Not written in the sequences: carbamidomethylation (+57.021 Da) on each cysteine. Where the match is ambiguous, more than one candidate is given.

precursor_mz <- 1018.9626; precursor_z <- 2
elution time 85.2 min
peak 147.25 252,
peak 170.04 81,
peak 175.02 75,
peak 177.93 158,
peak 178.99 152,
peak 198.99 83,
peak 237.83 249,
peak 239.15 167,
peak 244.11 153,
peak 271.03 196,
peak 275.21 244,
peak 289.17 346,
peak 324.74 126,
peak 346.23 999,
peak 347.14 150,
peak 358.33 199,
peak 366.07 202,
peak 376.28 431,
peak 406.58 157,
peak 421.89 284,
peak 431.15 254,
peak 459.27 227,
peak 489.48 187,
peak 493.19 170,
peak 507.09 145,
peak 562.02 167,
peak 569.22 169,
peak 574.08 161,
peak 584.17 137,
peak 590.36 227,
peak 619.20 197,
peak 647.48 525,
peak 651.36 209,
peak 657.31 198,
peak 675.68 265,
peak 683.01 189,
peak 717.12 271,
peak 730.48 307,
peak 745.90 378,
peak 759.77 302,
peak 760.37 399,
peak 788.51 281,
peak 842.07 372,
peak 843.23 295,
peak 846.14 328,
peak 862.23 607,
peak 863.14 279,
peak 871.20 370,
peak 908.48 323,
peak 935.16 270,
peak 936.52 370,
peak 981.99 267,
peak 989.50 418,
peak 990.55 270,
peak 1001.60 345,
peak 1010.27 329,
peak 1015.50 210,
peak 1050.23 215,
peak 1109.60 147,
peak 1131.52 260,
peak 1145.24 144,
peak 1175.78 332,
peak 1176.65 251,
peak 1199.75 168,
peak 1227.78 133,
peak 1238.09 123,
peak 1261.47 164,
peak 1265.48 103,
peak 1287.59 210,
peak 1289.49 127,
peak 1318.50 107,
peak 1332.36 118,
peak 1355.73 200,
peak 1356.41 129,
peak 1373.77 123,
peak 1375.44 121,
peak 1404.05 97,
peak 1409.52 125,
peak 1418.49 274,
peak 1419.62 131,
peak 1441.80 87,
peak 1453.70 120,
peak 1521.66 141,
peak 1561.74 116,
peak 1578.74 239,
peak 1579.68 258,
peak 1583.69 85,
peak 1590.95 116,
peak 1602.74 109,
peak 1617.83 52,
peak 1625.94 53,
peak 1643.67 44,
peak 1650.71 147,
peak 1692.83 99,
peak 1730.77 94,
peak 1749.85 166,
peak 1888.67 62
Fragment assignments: y1 +K = 147.25; y2 +Q = 275.21; y3 +T = 376.28; y4 +L = 489.48; y5 +T = 590.36; y6 +G = 647.48; y7 +L = 760.37; y9 +DN = 989.50; y10 +W = 1175.78; y13 +CDQ = 1578.74; b2 +CQ = 289.17; b3 +G = 346.23; b4 +I = 459.27; b5 +C = 619.20; b7 +DQ = 862.23; y3-H2O = 358.33; y13-NH3 = 1561.74; b2-H2O = 271.03; b6-NH3 = 717.12; b14-H2O = 1643.67; a4 = 431.15; precursor-H2O^2+ = 1010.27; b7 isotope = 863.14; y9 isotope = 990.55; y10 isotope = 1176.65; y13 isotope = 1579.68
Plausible peptides:
1. CQGICDQWDNLGTLTQK: firm
Modified residues: only the fixed ones
Elemental formula: C84H133N25O30S2
Calculated monoisotopic mass: 2035.9092 Da
Precursor mass error: +0.7 ppm
Cleavages seen: 13 of 16
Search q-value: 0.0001
Measured neutral mass: 2035.911 Da

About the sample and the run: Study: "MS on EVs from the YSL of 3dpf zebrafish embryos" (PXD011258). In terms of species, the sample is from Danio rerio. Proteolysis: trypsin. Mass spectrometer LTQ Orbitrap, fragmentation HCD. Low-resolution MS/MS; allow 0.5 m/z on fragment masses.